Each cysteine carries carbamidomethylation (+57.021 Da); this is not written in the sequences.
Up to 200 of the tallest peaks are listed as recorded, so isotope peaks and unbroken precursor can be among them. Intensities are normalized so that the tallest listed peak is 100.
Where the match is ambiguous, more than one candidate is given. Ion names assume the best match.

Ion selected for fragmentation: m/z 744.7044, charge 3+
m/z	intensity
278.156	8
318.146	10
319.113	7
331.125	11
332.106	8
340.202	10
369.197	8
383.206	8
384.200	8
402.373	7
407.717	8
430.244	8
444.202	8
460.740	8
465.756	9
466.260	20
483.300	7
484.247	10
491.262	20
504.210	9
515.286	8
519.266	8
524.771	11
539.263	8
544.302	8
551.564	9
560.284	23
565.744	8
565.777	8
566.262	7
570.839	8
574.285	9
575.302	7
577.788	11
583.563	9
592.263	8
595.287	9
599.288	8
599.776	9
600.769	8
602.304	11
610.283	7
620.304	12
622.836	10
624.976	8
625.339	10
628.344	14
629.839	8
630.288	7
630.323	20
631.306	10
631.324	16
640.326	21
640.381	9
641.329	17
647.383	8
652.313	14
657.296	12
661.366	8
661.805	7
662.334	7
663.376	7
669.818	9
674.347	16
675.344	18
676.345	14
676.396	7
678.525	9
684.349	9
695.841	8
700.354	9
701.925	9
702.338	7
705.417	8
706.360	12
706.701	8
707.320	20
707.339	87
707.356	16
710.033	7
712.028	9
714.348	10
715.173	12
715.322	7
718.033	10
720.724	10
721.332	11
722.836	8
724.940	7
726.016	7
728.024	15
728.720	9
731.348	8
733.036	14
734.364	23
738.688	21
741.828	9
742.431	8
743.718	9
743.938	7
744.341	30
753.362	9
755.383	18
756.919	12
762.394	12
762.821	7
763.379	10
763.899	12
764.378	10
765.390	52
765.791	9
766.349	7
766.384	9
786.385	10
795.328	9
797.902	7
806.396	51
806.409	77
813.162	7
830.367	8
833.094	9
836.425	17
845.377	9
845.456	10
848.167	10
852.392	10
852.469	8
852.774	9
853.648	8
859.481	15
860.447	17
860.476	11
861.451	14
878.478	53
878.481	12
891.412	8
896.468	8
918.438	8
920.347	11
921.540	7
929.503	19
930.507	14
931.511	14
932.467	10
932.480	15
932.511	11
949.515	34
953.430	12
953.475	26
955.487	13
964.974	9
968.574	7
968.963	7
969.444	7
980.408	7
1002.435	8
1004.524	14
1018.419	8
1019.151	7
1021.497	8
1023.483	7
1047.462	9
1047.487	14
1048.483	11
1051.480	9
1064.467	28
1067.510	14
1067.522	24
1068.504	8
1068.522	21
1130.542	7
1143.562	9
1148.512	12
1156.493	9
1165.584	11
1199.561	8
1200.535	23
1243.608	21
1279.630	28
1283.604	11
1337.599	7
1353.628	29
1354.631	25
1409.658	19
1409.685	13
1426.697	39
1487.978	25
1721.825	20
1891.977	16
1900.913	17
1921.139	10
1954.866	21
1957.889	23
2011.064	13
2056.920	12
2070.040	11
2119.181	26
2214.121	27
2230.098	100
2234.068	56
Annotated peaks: y6 at 707.339, y7 at 806.409, b8 at 878.478, b7 at 765.390, b13 at 1426.697, b9 at 949.515, b12 at 1279.630, y8 at 953.475, y9 at 1067.522, y13^2 at 734.364, y9 M+1 at 1068.522, b12^2 at 640.326, precursor-18^3 at 738.688, y4 at 491.262, b9-18^2 at 466.260, b13-17 at 1409.658, b8-18 at 860.447, b9-17 at 932.480, b9-18 at 931.511, b8-18 M+1 at 861.451, b6 at 652.313, y5 at 620.304, y5-18 at 602.304, b11 at 1165.584, y11 at 1283.604, b9-18 M+1 at 932.511, SEN internal at 331.125, b6-17^2 at 318.146, b12-18^2 at 631.306, b14^2 at 763.379, b11-18^2 at 574.285, b7^2 at 383.206, y2 at 278.156, y12-17 at 1337.599, b15-18^2 at 797.902, b18-18^2 at 968.963
Top hit: QSHGLELIASENFVSENVMK
Conf.: confident
Formula: C96H154N26O33S | Calculated mass: 2231.0892 Da | Explained intensity: 28% | From protein: Serine hydroxymethyltransferase (glyA, A0A3M7TFI4) | Taxon: Chryseobacterium nematophagum | Measured neutral mass: 2231.091 Da

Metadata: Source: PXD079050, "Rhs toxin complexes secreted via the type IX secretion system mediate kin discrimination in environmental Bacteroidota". Species sampled: Chryseobacterium nematophagum. Recorded for this sample: material: culture supernatant (secreted proteins); time: overnight culture; extract: TCA precipitation. Proteins were proteolysed with trypsin. Spectra from timsTOF HT.